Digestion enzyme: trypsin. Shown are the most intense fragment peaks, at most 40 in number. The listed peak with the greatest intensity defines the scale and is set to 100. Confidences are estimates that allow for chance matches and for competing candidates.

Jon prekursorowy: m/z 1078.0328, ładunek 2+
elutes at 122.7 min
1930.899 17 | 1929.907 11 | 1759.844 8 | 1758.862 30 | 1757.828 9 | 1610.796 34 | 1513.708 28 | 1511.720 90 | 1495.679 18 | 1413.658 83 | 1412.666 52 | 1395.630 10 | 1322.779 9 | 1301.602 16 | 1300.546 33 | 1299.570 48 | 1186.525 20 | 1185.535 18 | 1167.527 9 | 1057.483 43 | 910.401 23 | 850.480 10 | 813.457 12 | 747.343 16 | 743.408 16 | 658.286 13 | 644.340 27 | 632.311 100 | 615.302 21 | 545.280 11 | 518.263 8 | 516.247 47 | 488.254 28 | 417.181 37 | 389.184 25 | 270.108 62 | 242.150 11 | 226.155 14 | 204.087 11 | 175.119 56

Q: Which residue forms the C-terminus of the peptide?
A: R, that is, arginine.

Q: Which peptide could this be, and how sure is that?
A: KPGDFVVLNQFYDNTQNR 0.99

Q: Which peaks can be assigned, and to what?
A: 175.12 = y1, 518.26 = y4, 632.31 = y5, 747.34 = y6, 910.40 = y7, 1057.48 = y8, 1185.54 = y9, 1299.57 = y10, 1412.67 = y11, 1511.72 = y12, 1610.80 = y13, 1929.91 = y16, 226.16 = b2, 545.28 = b5, 644.34 = b6, 743.41 = b7, 1167.53 = y9-H2O, 1395.63 = y11-NH3, 270.11 = internal PGD, 516.25 = internal PGDFV, 1413.66 = y11 iso1, 1930.90 = y16 iso1